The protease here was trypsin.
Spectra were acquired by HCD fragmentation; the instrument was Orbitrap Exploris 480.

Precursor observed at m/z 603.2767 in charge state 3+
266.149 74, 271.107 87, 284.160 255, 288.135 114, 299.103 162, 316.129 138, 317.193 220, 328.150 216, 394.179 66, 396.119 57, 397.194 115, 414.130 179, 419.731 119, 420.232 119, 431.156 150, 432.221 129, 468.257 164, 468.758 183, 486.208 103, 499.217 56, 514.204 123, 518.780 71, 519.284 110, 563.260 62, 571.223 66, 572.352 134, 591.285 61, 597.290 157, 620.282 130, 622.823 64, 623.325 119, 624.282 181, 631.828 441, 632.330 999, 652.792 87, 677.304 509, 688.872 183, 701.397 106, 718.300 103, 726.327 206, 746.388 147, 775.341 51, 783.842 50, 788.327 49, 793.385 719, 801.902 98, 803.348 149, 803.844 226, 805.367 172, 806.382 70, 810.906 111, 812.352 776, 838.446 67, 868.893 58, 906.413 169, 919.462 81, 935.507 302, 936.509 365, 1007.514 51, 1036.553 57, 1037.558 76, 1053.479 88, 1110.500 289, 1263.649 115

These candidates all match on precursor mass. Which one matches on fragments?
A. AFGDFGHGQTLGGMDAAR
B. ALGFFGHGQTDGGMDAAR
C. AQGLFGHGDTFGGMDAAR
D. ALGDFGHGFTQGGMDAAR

Pick D, ALGDFGHGFTQGGMDAAR.

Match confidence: high, 99%
Annotation:
* 317.193 = y3
* 394.179 = y8-H2O²⁺
* 432.221 = y4
* 563.260 = y5
* 620.282 = y6
* 624.282 = y12²⁺
* 652.792 = y13²⁺
* 677.304 = y7
* 726.327 = y14²⁺
* 783.842 = y15²⁺
* 803.348 = y16-H2O²⁺
* 803.844 = y16-NH3²⁺
* 805.367 = y8
* 812.352 = y16²⁺
* 868.893 = y17²⁺
* 906.413 = y9
* 1053.479 = y10
* 1110.500 = y11
Likely co-fragmented peptide: WEDLPETPHEGAGVLR/3 at m/z 602.63, with b2 316.129, b3 431.156, y6 572.352, y7 701.397, y9 935.507, y10 1036.553